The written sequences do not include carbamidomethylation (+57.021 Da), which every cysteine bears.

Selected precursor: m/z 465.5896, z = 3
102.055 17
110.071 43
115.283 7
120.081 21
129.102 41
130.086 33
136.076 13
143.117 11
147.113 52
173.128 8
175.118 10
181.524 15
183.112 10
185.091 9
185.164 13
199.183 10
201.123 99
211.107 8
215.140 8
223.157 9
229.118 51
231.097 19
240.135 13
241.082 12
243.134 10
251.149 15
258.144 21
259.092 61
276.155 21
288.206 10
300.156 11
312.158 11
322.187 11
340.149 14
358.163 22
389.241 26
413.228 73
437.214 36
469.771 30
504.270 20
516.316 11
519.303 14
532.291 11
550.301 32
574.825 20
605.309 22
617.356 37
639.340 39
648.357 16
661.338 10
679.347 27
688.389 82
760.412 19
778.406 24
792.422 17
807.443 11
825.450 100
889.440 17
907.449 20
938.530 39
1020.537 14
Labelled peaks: y1 at 147.11, y2 at 276.16, y3 at 389.24, y4 at 504.27, y5 at 617.36, y6 at 688.39, y7 at 825.45, y7++ at 413.23, y8 at 938.53, y8++ at 469.77, y9++ at 519.30, y11++ at 648.36, b2 at 229.12, b3 at 358.16, b7 at 778.41, y1-H2O at 129.10, y1-NH3 at 130.09, y2-H2O at 258.14, y7-H2O at 807.44, y10-H2O++ at 574.83, y11-H2O++ at 639.34, b2-H2O at 211.11, b3-H2O at 340.15, b7-H2O at 760.41, a2 at 201.12, internal LE-CO at 215.14, internal IH-CO at 223.16, internal EE-CO at 231.10, internal EE-H2O at 241.08, internal LE at 243.13, internal IH at 251.15, internal EE at 259.09, internal ALD at 300.16, internal IHA at 322.19, internal HALD at 437.21, E immonium at 102.06, H immonium at 110.07
Rank 1: VEEVIHALDLEK (0.99)
Mods: none
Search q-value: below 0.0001
Neutral mass: 1393.747 Da
Order not shown by the fragments: none

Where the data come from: The sample material stems from Toxoplasma gondii ME49. Sample conditions: strain: ME49; extract: in-gel tryptic digest. The protease used was trypsin. The experiment used Orbitrap Eclipse as its mass spectrometer.